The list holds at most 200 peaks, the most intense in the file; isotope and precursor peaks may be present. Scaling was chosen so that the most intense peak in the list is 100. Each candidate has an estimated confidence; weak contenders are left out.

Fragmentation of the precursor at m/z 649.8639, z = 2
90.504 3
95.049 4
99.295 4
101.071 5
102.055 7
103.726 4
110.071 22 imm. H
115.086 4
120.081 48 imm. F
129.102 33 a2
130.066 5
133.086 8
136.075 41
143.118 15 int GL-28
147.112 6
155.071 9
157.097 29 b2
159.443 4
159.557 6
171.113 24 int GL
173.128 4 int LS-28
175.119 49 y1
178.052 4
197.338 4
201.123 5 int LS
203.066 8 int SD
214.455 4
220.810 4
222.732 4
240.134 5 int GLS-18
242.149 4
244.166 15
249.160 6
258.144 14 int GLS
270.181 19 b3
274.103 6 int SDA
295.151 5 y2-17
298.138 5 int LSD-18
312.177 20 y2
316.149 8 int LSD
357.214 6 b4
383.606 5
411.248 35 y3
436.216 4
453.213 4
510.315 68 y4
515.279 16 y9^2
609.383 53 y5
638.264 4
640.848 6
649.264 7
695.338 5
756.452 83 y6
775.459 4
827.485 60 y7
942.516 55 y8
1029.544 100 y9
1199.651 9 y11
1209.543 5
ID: VGLSDAFVVVHR
P(correct): 99%
Precursor error: -0.8 ppm
Backbone bonds with an ion: 11 of 11
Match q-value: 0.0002
From protein: Plexin domain-containing protein 2 (PLXDC2, Q6UX71)

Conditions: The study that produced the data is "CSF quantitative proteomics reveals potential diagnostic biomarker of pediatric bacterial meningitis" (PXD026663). Taxon: Homo sapiens. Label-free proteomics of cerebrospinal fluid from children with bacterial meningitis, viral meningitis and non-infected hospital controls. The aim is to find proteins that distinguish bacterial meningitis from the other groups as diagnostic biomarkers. Recorded for this sample: material: cerebrospinal fluid. The proteins were cleaved with trypsin. Note that the instrument was Q Exactive. Multiply charged fragments may be listed at their singly charged m/z, since the data were charge-deconvoluted.